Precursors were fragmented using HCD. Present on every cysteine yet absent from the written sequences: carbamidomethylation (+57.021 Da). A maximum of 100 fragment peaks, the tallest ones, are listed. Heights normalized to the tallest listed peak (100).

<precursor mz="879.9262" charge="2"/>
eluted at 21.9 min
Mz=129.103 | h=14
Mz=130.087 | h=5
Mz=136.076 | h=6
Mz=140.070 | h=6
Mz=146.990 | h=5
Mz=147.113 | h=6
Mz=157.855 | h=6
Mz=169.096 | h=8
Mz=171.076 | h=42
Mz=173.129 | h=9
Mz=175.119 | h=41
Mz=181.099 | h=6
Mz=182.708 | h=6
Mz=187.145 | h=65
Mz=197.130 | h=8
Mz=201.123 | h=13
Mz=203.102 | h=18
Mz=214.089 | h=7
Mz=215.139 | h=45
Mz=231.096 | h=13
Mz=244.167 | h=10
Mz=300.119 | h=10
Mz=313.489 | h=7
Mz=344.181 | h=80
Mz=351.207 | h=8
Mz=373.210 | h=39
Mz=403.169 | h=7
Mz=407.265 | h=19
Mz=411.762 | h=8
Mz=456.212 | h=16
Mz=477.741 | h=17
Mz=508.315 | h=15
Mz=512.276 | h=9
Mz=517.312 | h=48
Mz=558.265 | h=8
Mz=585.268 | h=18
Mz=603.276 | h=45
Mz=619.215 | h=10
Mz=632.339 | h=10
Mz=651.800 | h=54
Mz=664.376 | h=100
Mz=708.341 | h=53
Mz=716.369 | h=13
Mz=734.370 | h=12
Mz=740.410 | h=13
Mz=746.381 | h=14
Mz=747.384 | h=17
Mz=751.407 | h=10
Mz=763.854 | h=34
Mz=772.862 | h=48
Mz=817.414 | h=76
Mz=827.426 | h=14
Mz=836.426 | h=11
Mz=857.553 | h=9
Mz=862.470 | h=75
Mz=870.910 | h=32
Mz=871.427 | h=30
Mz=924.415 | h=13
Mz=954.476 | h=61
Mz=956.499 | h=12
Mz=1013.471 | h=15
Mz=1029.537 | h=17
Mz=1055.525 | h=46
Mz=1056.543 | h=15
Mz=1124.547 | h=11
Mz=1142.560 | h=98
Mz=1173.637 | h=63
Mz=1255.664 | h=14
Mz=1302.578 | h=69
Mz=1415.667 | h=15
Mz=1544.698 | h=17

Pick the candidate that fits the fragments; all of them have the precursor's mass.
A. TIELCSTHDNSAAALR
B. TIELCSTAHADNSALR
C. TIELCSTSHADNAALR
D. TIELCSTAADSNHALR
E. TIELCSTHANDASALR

E: TIELCSTHANDASALR. Matching the b and y ions to the spectrum gives 14 for A, 15 for B, 13 for C, 13 for D and 18 for E.

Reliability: near certain
Peak identities: 175.119 y1 +R, 517.312 y5, 632.339 y6 +D, 746.381 y7 +N, 817.414 y8 +A, 954.476 y9 +H, 477.741 y9++, 1055.525 y10 +T, 1142.560 y11 +S, 1302.578 y12 +C, 651.800 y12++, 1415.667 y13 +L, 708.341 y13++, 1544.698 y14 +E, 772.862 y14++, 215.139 b2 +TI, 344.181 b3 +E, 1013.471 b9, 1124.547 y11-H2O, 763.854 y14-H2O++, 197.130 b2-H2O, 924.415 b8-H2O, 187.145 a2, 870.910 prec-H2O++, 871.427 prec-NH3++